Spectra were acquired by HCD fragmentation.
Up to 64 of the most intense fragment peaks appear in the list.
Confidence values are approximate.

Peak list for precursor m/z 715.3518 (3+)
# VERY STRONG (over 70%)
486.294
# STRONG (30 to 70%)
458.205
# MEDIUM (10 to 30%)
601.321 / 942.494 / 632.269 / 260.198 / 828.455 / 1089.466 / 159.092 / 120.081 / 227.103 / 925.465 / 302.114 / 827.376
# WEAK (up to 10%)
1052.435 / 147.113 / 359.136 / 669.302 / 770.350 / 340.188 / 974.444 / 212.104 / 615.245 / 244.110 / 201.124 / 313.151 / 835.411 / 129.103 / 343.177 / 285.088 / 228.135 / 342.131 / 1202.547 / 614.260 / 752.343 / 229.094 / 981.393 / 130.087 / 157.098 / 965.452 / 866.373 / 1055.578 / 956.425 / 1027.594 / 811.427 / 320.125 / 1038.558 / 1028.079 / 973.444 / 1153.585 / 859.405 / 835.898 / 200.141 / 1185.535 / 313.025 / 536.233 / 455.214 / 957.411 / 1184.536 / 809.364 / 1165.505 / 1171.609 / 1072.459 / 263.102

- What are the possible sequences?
  VGWDPNTGFDLNNLDPELK
Probability: 99%
Other contenders: none

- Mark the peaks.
    486.294 y4
  458.205 b4
  601.321 y5
  942.494 y8
  632.269 int(PNTGFD)
  260.198 y2
  828.455 y7
  1089.466 b10
  159.092 W immonium
  120.081 F immonium
  227.103 int(PE)
  925.465 y8-NH3
  302.114 int(WD)
  827.376 b8
  147.113 y1
  359.136 int(GWD)
  669.302 b6
  770.350 b7
  340.188 int(PEL)
  974.444 b9
  212.104 int(PN)
  244.110 int(GW)
  313.151 int(PNT)
  835.411 y15-NH3++
  129.103 a2
  343.177 b3
  228.135 int(LN)
  342.131 int(DPE)
  1202.547 b11
  752.343 b7-H2O
  229.094 int(NN)
  130.087 y1-NH3
  157.098 b2
  1055.578 y9
  956.425 b9-H2O
  811.427 y7-NH3
  320.125 int(GFD)
  1038.558 y9-NH3
  1153.585 y10-NH3
  200.141 int(LN-CO)
  1185.535 b11-NH3
  455.214 int(LDPE)
  957.411 b9-NH3
  1184.536 b11-H2O
  809.364 b8-H2O
  263.102 int(FD)

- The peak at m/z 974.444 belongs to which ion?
  m/z 974.444 is due to b9, that is, the first 9 residues (VGWDPNTGF), charge 1+.

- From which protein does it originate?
  Actin nucleation-promoting factor WASL (WASL, O00401), residues 215 to 233.

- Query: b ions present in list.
  b2, b3, b4, b6, b7, b8, b9, b10 and b11.